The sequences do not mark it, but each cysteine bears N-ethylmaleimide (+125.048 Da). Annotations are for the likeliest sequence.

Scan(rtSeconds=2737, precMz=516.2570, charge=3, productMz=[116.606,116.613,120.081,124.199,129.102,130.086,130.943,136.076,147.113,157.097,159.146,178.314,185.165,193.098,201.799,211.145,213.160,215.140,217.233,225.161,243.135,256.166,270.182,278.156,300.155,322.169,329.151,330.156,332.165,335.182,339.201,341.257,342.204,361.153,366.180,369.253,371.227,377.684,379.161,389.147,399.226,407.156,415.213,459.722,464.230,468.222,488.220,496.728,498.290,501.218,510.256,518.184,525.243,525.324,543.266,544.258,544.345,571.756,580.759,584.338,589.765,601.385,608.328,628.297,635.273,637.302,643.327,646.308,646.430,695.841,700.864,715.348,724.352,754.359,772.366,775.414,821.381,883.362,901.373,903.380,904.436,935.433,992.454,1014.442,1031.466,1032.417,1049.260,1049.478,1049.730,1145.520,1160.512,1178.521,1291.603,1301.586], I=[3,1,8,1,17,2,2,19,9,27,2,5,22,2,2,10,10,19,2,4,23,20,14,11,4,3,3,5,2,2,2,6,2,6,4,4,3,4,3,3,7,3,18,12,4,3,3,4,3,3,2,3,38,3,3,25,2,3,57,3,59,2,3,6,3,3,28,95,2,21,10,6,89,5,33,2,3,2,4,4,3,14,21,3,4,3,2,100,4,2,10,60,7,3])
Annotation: 147.113 [y1], 278.156 [y2], 415.213 [y3], 544.258 [y4], 643.327 [y5], 322.169 [y5 2+], 772.366 [y6], 935.433 [y7], 468.222 [y7 2+], 992.454 [y8], 496.728 [y8 2+], 1049.478 [y9], 525.243 [y9 2+], 1178.521 [y10], 589.765 [y10 2+], 1291.603 [y11], 646.308 [y11 2+], 695.841 [y12 2+], 464.230 [y12 3+], 724.352 [y13 2+], 157.097 [b2], 256.166 [b3], 369.253 [b4], 498.290 [b5], 775.414 [b8], 904.436 [b9], 130.086 [y1-NH3], 754.359 [y6-H2O], 377.684 [y6-H2O 2+], 488.220 [y8-NH3 2+], 1031.466 [y9-H2O], 1160.512 [y10-H2O], 580.759 [y10-H2O 2+], 637.302 [y11-H2O 2+], 715.348 [y13-H2O 2+], 129.102 [a2], 341.257 [a4], 510.256 [parent-H2O 3+], 185.165 [int VI-CO], 213.160 [int VI], 215.140 [int IE-CO], 243.135 [int IE], 270.182 [int GVI], 300.155 [int IEG], 342.204 [int VIE], 366.180 [int VEH], 399.226 [int GVIE], 407.156 [int EGGY], 136.076 [imm. Y]
First choice: VGVIEGGYEVEHMK
Confidence: 0.99
Also possible: none
Formula: C68H107N17O22S
Theoretical neutral mass: 1545.7497 Da
Error: -0.4 ppm
Bond coverage: 13 of 13
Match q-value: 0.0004
Precursor neutral mass: 1545.749 Da

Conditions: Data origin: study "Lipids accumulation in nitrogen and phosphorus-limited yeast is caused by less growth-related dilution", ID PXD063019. The study's record names Yarrowia lipolytica and Rhodotorula toruloides. Recorded for this sample: strain: IFO0880; material: cells; method: label-free data-dependent acquisition, Orbitrap Fusion Lumos. Enzymatic digestion was performed using trypsin. Dissociation method: HCD.